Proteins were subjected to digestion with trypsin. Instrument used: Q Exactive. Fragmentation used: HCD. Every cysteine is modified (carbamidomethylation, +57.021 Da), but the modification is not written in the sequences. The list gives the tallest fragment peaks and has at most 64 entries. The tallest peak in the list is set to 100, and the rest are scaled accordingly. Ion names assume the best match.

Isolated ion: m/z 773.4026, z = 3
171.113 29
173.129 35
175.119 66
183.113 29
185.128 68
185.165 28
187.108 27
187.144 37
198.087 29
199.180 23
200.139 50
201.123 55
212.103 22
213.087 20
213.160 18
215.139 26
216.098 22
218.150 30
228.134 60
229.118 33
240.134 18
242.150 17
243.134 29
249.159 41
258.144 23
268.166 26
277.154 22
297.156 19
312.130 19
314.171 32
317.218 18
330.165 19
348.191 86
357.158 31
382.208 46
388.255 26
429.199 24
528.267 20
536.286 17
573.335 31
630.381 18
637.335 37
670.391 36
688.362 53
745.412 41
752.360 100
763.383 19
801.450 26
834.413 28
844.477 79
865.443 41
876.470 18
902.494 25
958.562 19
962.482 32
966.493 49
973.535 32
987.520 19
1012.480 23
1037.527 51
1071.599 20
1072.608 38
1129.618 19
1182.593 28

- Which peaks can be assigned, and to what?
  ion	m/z
y1 +R	175.119
y3^2+ +M[Oxidation]T	212.103
y4 +L	536.286
y5 +T	637.335
y6 +D	752.360
y7 +I	865.443
y8 +T	966.493
y9 +A	1037.527
b3 +GGT	216.098
b11	1012.480
b13 +LG	1182.593
y5-CH4SO	573.335
y6-CH4SO	688.362
y7-CH4SO	801.450
y8-CH4SO	902.494
y9-CH4SO	973.535
y11-CH4SO	1129.618
b3-H2O	198.087
b4-H2O	312.130
int. GLG	228.134
int. TID	330.165
int. PMQ	357.158

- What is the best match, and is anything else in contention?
  1. GGTNPMQVGLGLGVATIDTLM[Oxidation]TR, 99%

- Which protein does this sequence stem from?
  Flagellar hook protein FlgE (Cthe_0474, A3DCN3, Acetivibrio thermocellus), residues 62 to 84.